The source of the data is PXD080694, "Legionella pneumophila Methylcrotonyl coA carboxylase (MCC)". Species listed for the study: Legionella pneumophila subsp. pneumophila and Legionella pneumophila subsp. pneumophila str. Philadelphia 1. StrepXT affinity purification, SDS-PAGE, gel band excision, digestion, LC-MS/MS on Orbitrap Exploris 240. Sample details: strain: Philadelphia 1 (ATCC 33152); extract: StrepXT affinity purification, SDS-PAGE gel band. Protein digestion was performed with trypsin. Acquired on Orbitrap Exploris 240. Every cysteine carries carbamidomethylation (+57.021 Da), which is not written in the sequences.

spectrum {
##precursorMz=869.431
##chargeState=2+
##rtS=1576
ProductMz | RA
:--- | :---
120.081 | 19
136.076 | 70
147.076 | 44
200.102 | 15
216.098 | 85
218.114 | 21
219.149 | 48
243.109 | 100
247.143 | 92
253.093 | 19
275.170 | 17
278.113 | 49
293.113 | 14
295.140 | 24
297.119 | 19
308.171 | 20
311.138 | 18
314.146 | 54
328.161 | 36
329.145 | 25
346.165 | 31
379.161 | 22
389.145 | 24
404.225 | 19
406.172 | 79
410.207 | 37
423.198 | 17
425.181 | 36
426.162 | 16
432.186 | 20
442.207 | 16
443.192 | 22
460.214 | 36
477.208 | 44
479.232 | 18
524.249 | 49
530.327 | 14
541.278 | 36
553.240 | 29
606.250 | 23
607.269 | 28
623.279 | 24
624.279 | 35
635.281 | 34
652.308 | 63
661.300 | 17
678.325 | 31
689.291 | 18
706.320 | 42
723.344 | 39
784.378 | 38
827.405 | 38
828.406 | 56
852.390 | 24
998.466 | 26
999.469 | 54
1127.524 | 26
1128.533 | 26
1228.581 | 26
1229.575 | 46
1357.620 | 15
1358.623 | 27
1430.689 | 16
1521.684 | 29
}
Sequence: AVHDEKEFHDALAGAK
Estimated confidence: probable
Calculated monoisotopic mass: 1736.8482 Da
Intensity explained: 8%
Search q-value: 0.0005
From protein: Biotin carboxylase (lpg1829, Q5ZUG9)
Taxon: Legionella pneumophila
Measured neutral mass: 1736.847 Da
Order not fixed by the main ion series: A1-V2, E5-D10, A11-A13, G14-K16
Ions assigned: y3 = 275.170 | y6 = 530.327 | y13 = 1430.689 | y14^2 = 784.378 | b3 = 308.171 | b4 = 423.198 | b13-18^2 = 723.344 | immonium F = 120.081
Probable second peptide in the scan: SQYETQGNPYYASAR (2+, m/z 867.89): b2 = 216.098 | b3 = 379.161 | y4 = 404.225 | y7 = 827.405 | y9 = 998.466